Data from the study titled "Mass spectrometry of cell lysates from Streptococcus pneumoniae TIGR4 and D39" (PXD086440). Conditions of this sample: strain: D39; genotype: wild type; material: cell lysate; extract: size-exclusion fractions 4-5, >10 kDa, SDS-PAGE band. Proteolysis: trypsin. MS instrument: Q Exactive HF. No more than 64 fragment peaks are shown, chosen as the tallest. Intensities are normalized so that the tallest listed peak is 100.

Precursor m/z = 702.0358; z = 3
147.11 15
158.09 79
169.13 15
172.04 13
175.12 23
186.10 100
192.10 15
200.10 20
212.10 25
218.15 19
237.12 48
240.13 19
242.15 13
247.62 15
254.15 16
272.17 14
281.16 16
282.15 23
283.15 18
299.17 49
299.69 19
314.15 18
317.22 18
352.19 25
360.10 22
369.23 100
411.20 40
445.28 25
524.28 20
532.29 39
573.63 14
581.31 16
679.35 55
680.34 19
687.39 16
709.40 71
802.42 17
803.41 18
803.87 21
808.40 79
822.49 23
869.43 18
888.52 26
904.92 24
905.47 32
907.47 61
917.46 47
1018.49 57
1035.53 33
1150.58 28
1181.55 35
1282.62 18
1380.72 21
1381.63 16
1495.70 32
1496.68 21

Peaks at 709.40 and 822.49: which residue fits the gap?
A residue mass of 113.08, that of leucine or isoleucine (L/I), matches the observed gap of 113.09.

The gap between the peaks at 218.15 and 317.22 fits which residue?
The residue mass of valine (V) is 99.07, which matches the gap of 99.07.

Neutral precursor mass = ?
M = (m/z − 1.00728) × 3 = 2103.086 Da.

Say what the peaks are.
- y1, 147.11
- y2, 218.15
- y3, 317.22
- y4, 445.28
- y7, 802.42
- y8, 917.46
- y9, 1018.49
- y10, 1181.55
- y11, 1282.62
- b7, 709.40
- b8, 822.49
- int(NAQ), 314.15
- int(DDE), 360.10
- int(PNAQ), 411.20
- int(PNAQI), 524.28

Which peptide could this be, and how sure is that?
LGKPNAQITYTDDEIQVAK - 0.99
Looks chimeric with: NAIANQDTEDKVEFYPPR (3+), giving y1 175.12, y2 272.17, b3 299.17, y3 369.23, y4 532.29, y5 679.35, y6 808.40, y7 907.47, y9 1150.58, y12 1495.70